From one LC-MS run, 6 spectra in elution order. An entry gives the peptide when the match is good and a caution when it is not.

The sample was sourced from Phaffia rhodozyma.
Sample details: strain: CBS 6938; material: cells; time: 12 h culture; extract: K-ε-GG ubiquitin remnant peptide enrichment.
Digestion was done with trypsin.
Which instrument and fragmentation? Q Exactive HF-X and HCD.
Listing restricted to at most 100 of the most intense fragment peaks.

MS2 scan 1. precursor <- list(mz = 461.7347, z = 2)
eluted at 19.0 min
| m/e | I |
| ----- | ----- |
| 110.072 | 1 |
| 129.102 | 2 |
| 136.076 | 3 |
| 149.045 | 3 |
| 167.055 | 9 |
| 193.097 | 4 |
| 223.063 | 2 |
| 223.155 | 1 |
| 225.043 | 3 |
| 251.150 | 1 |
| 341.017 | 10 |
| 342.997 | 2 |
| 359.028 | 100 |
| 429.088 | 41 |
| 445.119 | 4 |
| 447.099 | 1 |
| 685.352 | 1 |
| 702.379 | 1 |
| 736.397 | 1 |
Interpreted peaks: 702.379 y6; 129.102 y1-H2O; 685.352 y6-NH3; 193.097 a2; 136.076 Imm-Y
Top hit: GYQEINAK
Confidence in the match: low, 60%
Competing matches: nothing close

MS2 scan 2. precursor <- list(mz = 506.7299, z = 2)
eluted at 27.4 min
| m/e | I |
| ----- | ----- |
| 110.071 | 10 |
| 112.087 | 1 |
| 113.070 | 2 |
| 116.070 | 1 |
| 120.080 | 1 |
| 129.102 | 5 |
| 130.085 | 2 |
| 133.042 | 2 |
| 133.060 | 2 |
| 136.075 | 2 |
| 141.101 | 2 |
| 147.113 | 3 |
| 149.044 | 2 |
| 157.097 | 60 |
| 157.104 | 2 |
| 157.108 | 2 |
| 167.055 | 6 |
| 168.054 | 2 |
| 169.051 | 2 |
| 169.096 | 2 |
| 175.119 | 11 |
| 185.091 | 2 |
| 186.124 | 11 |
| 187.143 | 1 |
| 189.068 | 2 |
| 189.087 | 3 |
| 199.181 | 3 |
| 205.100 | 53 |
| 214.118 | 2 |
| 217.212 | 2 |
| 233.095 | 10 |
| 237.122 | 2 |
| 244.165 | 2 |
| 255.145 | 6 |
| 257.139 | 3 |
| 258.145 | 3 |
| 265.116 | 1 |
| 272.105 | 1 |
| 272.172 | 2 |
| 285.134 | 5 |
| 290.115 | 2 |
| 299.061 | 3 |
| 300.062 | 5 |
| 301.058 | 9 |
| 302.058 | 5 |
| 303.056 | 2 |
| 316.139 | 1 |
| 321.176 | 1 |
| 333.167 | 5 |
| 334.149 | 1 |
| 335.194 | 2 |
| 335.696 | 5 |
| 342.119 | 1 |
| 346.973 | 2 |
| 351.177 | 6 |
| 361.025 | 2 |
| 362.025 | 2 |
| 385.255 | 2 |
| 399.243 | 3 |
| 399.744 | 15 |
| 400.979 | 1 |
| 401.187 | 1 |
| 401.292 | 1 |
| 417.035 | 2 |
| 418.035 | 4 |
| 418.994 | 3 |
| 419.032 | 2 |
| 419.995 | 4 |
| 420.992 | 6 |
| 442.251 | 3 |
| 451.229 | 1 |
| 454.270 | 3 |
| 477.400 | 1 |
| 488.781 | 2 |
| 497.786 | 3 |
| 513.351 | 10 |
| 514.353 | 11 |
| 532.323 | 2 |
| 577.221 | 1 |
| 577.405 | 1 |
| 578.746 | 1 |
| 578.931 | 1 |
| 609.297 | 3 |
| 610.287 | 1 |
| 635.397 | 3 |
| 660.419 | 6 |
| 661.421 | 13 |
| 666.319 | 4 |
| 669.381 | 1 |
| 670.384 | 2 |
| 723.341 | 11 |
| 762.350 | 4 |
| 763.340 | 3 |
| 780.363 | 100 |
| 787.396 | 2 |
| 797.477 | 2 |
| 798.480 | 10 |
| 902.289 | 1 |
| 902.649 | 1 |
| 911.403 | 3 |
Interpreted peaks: 175.119 y1; 451.229 y3; 609.297 y5; 666.319 y6; 723.341 y7; 780.363 y8; 911.403 y9; 233.095 b2; 290.115 b3; 157.108 y1-H2O; 762.350 y8-H2O; 763.340 y8-NH3; 272.105 b3-H2O; 205.100 a2; 112.087 Imm-R-NH3; 120.080 Imm-F
Top hit: TMGGGTGFER
Confidence in the match: very high, 99%
Competing matches: nothing close
Likely interfering peptide: NVHFPLRK/2 at m/z 505.80, with 147.113 y1; 214.118 b2; 351.177 b3; 513.351 y4; 660.419 y5; 797.477 y6

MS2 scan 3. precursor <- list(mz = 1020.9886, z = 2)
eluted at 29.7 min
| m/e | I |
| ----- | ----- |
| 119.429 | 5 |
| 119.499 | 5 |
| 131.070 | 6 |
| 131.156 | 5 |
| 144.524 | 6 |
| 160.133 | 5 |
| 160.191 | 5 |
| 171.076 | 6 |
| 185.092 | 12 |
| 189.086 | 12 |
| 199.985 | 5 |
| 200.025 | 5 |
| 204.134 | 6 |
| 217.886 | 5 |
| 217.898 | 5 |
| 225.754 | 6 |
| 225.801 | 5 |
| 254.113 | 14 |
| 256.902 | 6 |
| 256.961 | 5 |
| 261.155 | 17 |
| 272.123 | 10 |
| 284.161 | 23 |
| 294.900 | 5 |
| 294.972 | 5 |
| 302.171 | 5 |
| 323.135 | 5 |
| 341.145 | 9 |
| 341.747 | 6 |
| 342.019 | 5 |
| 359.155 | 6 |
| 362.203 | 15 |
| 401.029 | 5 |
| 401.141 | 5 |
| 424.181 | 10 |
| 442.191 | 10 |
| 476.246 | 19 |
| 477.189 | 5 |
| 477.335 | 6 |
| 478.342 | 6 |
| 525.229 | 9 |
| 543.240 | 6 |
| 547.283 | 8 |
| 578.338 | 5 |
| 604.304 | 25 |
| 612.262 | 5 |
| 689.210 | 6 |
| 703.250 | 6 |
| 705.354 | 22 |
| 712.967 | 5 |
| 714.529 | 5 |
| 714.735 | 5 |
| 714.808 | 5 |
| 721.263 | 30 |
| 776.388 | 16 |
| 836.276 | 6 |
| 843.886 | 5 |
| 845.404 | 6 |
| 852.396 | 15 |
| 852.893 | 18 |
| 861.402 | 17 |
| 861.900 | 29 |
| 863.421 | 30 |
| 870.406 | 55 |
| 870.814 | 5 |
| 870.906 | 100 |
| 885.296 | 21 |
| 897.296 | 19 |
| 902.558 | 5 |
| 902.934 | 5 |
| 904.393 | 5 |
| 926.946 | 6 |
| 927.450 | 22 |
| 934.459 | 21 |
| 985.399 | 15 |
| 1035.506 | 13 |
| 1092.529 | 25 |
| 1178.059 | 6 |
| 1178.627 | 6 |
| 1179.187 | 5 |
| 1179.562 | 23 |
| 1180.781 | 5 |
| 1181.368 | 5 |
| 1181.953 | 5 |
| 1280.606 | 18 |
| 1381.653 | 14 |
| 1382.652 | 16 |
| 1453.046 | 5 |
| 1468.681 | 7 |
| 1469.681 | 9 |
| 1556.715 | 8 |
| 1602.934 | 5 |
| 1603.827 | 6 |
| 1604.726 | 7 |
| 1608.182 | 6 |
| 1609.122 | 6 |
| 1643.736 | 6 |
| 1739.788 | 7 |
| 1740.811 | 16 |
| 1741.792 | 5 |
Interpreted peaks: 204.134 y2; 261.155 y3; 362.203 y4; 476.246 y5; 547.283 y6; 604.304 y7; 705.354 y8; 776.388 y9; 863.421 y10; 934.459 y11; 1035.506 y12; 1092.529 y13; 1179.562 y14; 1280.606 y15; 1381.653 y16; 1468.681 y17; 1739.788 y20; 870.406 y20++; 926.946 y21++; 189.086 b2; 302.171 b3; 845.404 y10-H2O; 861.402 y20-H2O++; 171.076 b2-H2O; 284.161 b3-H2O; 185.092 internal PS; 254.113 internal PSS-H2O; 272.123 internal PSS; 359.155 internal PSSS; 861.900 y20-H2O++ isotope; 870.906 y20++ isotope; 1382.652 y16 isotope; 1469.681 y17 isotope
Top hit: TSLPSSSTTSGTASATGANTGGK
Confidence in the match: very high, 99%
Competing matches: nothing close

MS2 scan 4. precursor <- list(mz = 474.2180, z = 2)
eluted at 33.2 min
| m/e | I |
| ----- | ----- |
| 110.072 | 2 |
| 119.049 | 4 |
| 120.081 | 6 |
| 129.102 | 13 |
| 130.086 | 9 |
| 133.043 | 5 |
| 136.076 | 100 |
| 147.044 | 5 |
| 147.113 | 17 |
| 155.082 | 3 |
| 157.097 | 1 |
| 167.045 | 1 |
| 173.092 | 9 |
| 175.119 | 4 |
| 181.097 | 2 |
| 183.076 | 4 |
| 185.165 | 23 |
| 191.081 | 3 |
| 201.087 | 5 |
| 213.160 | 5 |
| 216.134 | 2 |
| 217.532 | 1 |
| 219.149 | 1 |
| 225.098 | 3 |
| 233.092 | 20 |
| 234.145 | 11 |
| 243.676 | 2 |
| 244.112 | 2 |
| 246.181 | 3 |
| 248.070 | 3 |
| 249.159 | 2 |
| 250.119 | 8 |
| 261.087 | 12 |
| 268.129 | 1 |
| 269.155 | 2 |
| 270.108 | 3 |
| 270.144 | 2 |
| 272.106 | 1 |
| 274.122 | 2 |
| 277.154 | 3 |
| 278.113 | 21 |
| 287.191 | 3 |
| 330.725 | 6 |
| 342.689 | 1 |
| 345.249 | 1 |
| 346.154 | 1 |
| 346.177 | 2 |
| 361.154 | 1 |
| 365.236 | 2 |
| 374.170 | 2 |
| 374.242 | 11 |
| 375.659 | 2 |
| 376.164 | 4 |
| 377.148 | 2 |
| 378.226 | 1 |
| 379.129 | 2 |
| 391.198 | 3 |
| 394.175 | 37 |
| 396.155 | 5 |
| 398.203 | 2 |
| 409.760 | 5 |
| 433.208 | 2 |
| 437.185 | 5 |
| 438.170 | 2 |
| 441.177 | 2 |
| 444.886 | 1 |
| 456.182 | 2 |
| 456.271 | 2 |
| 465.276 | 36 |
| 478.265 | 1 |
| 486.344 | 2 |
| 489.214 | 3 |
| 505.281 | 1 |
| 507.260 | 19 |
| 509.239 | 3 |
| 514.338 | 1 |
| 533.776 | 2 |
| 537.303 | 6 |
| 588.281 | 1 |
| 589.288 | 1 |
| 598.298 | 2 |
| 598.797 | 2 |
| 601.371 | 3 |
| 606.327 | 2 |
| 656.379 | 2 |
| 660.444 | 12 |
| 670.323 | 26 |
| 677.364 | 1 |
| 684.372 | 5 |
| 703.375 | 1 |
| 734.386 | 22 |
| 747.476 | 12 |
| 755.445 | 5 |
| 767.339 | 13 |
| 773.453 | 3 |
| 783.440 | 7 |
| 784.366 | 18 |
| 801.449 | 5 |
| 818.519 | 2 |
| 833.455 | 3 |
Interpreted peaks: 147.113 y1; 234.145 y2; 394.175 y3; 507.260 y4; 670.323 y5; 784.366 y6; 278.113 b2; 441.177 b3; 129.102 y1-H2O; 130.086 y1-NH3; 216.134 y2-H2O; 376.164 y3-H2O; 377.148 y3-NH3; 767.339 y6-NH3; 261.087 b2-NH3; 250.119 a2; 248.070 internal C[Carbamidomethyl]S; 249.159 internal YL-CO; 274.122 internal LC[Carbamidomethyl]; 277.154 internal YL; 361.154 internal LC[Carbamidomethyl]S; 391.198 internal NYL; 437.185 internal YLC[Carbamidomethyl]; 133.043 Imm-C(cam); 136.076 Imm-Y
Top hit: YNYLC[Carbamidomethyl]SK
Confidence in the match: very high, 99%
Competing matches: nothing close

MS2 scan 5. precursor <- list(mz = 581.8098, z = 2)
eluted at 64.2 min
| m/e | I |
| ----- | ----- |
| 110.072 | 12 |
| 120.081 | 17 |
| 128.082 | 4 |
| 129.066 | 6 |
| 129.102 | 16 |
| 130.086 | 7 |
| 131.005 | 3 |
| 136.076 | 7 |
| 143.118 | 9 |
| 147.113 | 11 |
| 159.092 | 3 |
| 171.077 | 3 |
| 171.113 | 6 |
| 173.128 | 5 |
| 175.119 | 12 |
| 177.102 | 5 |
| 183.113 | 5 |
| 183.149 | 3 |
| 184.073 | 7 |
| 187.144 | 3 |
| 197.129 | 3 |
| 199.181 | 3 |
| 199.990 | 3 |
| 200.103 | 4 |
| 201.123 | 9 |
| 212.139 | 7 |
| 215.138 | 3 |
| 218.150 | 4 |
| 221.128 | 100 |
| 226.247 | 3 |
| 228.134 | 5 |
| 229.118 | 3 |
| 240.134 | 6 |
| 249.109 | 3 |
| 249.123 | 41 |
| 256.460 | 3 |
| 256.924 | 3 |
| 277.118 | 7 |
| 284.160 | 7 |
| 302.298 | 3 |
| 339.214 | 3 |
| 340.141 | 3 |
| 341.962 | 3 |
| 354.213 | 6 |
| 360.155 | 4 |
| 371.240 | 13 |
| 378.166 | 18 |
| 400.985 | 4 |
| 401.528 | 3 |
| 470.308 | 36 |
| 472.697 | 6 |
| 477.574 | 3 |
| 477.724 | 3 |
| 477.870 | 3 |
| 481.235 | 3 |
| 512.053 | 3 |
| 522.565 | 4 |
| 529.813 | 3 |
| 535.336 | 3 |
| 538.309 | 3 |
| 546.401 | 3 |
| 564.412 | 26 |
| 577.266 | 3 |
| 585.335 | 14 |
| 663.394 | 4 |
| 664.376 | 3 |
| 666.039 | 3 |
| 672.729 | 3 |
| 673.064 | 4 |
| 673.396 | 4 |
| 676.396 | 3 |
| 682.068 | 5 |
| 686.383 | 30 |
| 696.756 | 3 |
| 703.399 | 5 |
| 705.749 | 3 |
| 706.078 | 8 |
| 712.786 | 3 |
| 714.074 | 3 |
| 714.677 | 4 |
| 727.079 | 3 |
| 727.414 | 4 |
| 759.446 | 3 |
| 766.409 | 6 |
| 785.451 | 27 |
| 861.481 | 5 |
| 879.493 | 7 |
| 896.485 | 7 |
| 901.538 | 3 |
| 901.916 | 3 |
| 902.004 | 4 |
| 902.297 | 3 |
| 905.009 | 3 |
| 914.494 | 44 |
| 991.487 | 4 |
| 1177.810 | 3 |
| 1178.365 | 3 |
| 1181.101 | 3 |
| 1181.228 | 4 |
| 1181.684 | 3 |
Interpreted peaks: 175.119 y1; 371.240 y3; 470.308 y4; 585.335 y5; 686.383 y6; 785.451 y7; 914.494 y8; 249.123 b2; 378.166 b3; 354.213 y3-NH3; 896.485 y8-H2O; 360.155 b3-H2O; 221.128 a2; 173.128 internal VT-CO; 183.113 internal VT-H2O; 197.129 internal VP; 201.123 internal VT; 229.118 internal EV; 277.118 internal FE; 120.081 Imm-F
Top hit: TFEVTDVPVR
Confidence in the match: very high, 99%
Competing matches: nothing close

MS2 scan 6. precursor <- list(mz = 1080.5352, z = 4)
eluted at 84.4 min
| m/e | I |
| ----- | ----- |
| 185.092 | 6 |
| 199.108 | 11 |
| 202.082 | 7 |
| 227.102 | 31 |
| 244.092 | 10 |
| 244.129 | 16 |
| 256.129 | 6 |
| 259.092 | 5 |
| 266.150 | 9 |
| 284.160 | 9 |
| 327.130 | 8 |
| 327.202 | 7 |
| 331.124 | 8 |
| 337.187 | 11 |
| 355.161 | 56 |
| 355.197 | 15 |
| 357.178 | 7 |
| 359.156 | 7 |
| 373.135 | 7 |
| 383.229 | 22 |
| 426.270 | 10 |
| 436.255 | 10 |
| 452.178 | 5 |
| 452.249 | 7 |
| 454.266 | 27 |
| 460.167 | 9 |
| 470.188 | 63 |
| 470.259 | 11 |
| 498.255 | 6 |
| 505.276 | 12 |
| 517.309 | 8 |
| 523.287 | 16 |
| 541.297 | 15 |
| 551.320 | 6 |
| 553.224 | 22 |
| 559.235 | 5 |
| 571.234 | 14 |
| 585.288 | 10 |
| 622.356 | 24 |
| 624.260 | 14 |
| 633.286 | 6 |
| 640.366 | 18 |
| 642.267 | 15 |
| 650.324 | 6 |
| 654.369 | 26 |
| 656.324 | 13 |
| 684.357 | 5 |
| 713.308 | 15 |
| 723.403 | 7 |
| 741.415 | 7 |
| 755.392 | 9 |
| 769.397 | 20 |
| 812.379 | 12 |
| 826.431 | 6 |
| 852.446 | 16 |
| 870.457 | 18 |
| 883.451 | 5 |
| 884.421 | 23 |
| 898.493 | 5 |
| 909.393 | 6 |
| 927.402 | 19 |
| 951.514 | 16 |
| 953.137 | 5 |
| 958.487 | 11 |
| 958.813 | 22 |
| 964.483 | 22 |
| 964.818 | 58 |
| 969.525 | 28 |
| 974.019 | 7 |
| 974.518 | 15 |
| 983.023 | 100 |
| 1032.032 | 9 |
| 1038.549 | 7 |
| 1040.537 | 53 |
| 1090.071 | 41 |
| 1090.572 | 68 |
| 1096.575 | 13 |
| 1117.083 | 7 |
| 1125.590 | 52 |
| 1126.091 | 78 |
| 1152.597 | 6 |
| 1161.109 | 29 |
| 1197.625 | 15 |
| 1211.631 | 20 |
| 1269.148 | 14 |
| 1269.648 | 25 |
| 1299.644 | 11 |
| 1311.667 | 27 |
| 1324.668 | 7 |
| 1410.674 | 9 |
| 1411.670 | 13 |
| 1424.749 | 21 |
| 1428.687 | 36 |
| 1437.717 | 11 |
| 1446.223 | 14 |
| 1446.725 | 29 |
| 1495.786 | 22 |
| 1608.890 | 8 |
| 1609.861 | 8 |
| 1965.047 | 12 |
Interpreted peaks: 517.309 y3; 654.369 y4; 769.397 y5; 884.421 y6; 1096.575 y8; 1197.625 y9; 1311.667 y10; 1424.749 y11; 1495.786 y12; 1965.047 y17; 983.023 y17++; 1040.537 y18++; 1090.071 y19++; 1125.590 y20++; 1161.109 y21++; 1211.631 y22++; 1269.148 y23++; 1446.223 y26++; 964.483 y26+++; 256.129 b3; 355.197 b4; 454.266 b5; 541.297 b6; 640.366 b7; 741.415 b8; 870.457 b9; 969.525 b10; 1299.644 b13; 1428.687 b14; 974.019 y17-H2O++; 974.518 y17-NH3++; 1032.032 y18-NH3++; 1117.083 y20-NH3++; 1324.668 y24-NH3++; 1437.717 y26-NH3++; 337.187 b4-H2O; 436.255 b5-H2O; 523.287 b6-H2O; 622.356 b7-H2O; 723.403 b8-H2O; 852.446 b9-H2O; 951.514 b10-H2O; 1038.549 b11-H2O; 1152.597 b12-H2O; 1410.674 b14-H2O; 1411.670 b14-NH3; 327.202 a4; 426.270 a5; 185.092 internal PS; 199.108 internal EP-CO; 202.082 internal SN; 227.102 internal EP; 244.092 internal NE; 244.129 internal TAA; 259.092 internal EE; 266.150 internal PSV-H2O; 284.160 internal PSV; 331.124 internal SNE; 355.161 internal PEQ; 357.178 internal AAVD; 359.156 internal DTAA; 373.135 internal NEE; 383.229 internal PSVV; 460.167 internal SNEE; 470.188 internal NEEP; 470.259 internal PSVVS; 571.234 internal PEQDT; 964.818 y26+++ isotope; 1090.572 y19++ isotope; 1126.091 y20++ isotope; 1269.648 y23++ isotope; 1446.725 y26++ isotope
Top hit: APSVVSVTEVSNEEPEQDTAAVDPSTALALNTIVDDHK[GG]QK
Confidence in the match: very high, 99%
Competing matches: nothing close